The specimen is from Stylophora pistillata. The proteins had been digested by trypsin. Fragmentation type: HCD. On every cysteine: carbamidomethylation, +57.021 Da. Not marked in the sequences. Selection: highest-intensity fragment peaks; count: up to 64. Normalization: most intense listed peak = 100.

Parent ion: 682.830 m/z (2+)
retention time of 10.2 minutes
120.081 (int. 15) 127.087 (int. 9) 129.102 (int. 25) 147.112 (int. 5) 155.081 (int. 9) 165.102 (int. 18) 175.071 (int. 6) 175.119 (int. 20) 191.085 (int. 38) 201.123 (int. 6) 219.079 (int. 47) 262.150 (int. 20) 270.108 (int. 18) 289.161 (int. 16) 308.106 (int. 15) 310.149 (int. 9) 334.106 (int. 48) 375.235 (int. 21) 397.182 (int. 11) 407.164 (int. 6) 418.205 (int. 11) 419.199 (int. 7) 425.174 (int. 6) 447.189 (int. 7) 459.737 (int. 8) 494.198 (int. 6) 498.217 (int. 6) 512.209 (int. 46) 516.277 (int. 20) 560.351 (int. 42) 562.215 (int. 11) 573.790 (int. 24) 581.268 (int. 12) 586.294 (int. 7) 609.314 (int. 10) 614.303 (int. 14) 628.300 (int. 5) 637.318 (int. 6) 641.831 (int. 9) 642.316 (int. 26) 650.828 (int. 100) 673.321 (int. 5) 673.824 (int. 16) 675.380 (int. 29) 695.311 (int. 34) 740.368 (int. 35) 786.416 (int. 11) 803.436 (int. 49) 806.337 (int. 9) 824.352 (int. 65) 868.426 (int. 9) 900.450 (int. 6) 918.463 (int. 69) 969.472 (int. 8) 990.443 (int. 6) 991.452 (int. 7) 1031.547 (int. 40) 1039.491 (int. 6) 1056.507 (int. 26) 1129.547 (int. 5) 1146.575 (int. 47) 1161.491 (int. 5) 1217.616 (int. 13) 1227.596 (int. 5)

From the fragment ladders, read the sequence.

Precursor m/z = 682.830, charge = 2+, neutral mass = 1363.645 Da.

Reading the y ions from the C-terminus, with water plus a proton (19.018) as the start:
y1 175.119: +156.101 = R
y2 262.150: +87.031 = S
y3 375.235: +113.085 = L/I
y5 560.351: +185.116 = a gap that may be G + K (this step gives no order)
y6 675.380: +115.029 = D
y7 803.436: +128.056 = Q
y8 918.463: +115.027 = D
y9 1031.547: +113.084 = L/I
y10 1146.575: +115.028 = D
y11 1217.616: +71.041 = A
Spacing between the final y ion and MH+: 147.04 = M(+15.99)

Starting from a proton (1.007), the b series reads from the N-terminus:
b2 219.079: +218.072 = a gap that may be A + M(+15.99), or M + S (this step gives no order)
b3 334.106: +115.027 = D
b4 447.189: +113.083 = L/I
b5 562.215: +115.026 = D

So far the sequence reads M(ox)ADLDQD(185.116 Da)LSR, with masses in place of the unread parts. I and L are not distinguished.

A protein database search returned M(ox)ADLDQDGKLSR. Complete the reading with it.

The gap of 185.116 is GK, calculated 185.116.
Peptide mass: 1363.640 Da (calculated).

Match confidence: 99%
Identified fragments: 175.119 -> y(1)+, 262.150 -> y(2)+, 375.235 -> y(3)+, 560.351 -> y(5)+, 675.380 -> y(6)+, 803.436 -> y(7)+, 918.463 -> y(8)+, 459.737 -> y(8)++, 1031.547 -> y(9)+, 516.277 -> y(9)++, 1146.575 -> y(10)+, 573.790 -> y(10)++, 1217.616 -> y(11)+, 609.314 -> y(11)++, 219.079 -> b(2)+, 334.106 -> b(3)+, 447.189 -> b(4)+, 562.215 -> b(5)+, 786.416 -> y(7)-NH3+, 900.450 -> y(8)-H2O+, 1129.547 -> y(10)-NH3+, 155.081 -> b(2)-CH4SO+, 270.108 -> b(3)-CH4SO+, 498.217 -> b(5)-CH4SO+, 191.085 -> a(2)+, 419.199 -> a(4)+, 650.828 -> precursor-CH4SO++, 673.824 -> precursor-H2O++, 201.123 -> int LS